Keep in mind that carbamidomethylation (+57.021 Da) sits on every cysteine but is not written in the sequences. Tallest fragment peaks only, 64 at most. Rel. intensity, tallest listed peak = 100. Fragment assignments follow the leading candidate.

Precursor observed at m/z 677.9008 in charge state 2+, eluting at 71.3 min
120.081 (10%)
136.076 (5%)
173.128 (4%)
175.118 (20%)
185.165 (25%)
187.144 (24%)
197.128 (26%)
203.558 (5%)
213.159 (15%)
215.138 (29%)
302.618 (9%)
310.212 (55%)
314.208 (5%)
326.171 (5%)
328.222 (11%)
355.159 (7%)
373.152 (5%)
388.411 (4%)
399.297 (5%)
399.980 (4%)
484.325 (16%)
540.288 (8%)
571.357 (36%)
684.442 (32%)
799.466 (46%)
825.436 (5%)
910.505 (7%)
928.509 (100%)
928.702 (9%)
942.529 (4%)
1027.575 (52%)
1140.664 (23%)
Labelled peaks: 175.12 y1 +R, 484.33 y4 +PIV, 571.36 y5 +S, 684.44 y6 +I, 799.47 y7 +D, 928.51 y8 +E, 1027.58 y9 +V, 1140.66 y10 +L, 215.14 b2 +LT, 328.22 b3 +L, 910.51 y8-18, 197.13 b2-18, 310.21 b3-18, 187.14 a2, 185.17 internal LV-28, 213.16 internal LV, 314.21 internal TLV
Best candidate: LTLVEDISPIVR
Estimated probability: 99%
PTMs: none; Mass error: +0.2 ppm; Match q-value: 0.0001; Protein's organism: Aspergillus brasiliensis

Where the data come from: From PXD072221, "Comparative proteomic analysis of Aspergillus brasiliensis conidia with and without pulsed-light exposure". Sample from Aspergillus brasiliensis CBS 101740. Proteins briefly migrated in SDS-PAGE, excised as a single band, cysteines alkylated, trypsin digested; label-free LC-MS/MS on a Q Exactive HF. Experimental condition: strain: CBS 101740; material: conidia; treatment: pulsed light; dose: 1.24 J/cm2. The protein sample was treated with trypsin for digestion. MS/MS acquired on Q Exactive HF.